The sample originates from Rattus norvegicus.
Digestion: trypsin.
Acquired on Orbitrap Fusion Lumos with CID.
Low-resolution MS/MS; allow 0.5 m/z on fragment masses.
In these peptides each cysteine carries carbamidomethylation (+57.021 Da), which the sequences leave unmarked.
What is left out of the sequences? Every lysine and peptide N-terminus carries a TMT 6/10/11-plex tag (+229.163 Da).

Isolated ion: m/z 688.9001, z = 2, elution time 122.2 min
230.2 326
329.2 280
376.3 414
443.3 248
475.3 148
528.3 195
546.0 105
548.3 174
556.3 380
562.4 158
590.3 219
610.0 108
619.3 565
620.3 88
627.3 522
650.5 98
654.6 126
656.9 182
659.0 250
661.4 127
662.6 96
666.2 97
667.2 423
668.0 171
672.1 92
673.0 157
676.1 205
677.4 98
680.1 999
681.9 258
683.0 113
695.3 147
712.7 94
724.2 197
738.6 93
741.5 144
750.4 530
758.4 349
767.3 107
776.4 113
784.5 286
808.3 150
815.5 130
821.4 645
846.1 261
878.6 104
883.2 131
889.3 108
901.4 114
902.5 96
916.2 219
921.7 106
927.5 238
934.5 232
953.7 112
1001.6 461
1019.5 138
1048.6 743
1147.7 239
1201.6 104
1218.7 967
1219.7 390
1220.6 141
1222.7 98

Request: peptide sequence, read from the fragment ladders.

With a charge of 2+, the precursor at m/z 688.9001 amounts to 1375.786 Da as a neutral molecule.

Take water plus a proton (19.018) as the start and read the y series from the C-terminus:
y1 376.3: +357.3 = K(+229.16)
y? 562.4: +186.1 = maybe W, or A + D, or E + G, or S + V; order not shown
y? 619.3: +56.9 = G
y? 750.4: +131.1 = M
y? 821.4: +71.0 = A
y? 934.5: +113.1 = L/I
y? 1048.6: +114.1 = N
Last y ion to whole peptide (MH+): 328.2 = V with the terminal +229.16

The b-ion series, read from the N-terminus, with a start of 1.007 (one proton):
b1 329.2: +328.2 = V with the terminal +229.16
b2 443.3: +114.1 = N
b3 556.3: +113.0 = L/I
b4 627.3: +71.0 = A
b5 758.4: +131.1 = M
b6 815.5: +57.1 = G
b? 1001.6: +186.1 = maybe W, or A + D, or E + G, or S + V; order not shown
Whole peptide (MH+, less water) minus the last b ion: 357.2 = K(+229.16)

These singly charged ions give only part of the sequence: VNLAMG{186.1}K. Any L could be I.

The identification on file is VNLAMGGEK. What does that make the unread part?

186.1 Da is GE, whose residues add up to 186.064.
The peptide's calculated mass is 1375.790 Da.

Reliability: 0.99
What each peak is: b1 at 329.2, y1 at 376.3, b2 at 443.3, a3 at 528.3, b3 at 556.3, y3 at 562.4, y4 at 619.3, y4 13C at 620.3, b4 at 627.3, prec-H2O^2 at 680.1, b5-NH3 at 741.5, y5 at 750.4, b5 at 758.4, b6 at 815.5, y6 at 821.4, y7 at 934.5, b8 at 1001.6, y8 at 1048.6